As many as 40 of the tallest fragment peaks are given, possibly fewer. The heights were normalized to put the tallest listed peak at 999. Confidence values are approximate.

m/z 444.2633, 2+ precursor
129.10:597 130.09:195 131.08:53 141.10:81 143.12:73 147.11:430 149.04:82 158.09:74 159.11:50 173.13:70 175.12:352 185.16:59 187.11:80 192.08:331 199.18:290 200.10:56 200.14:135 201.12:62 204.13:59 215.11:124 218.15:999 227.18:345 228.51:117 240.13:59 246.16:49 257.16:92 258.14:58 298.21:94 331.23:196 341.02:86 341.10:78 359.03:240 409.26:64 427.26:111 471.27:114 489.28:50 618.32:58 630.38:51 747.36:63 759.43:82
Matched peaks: 129.10 (y(1)-H2O), 130.09 (y(1)-NH3), 147.11 (y(1)), 240.13 (b(2)-H2O), 258.14 (b(2)), 630.38 (y(6)), 759.43 (y(7))
Ranked matches:
1. KEAVLAEK (medium, 65%)
2. KAVIEAEK (very low, 25%)
3. anything else (very low, 10%)
More than one sequence is compatible with the scan.
Measured neutral mass: 886.512 Da

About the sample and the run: Sample: Homo sapiens. Conditions of this sample: strain: A549; material: cells. Enzyme: trypsin. Instrument: Orbitrap Exploris 480; fragmentation: HCD.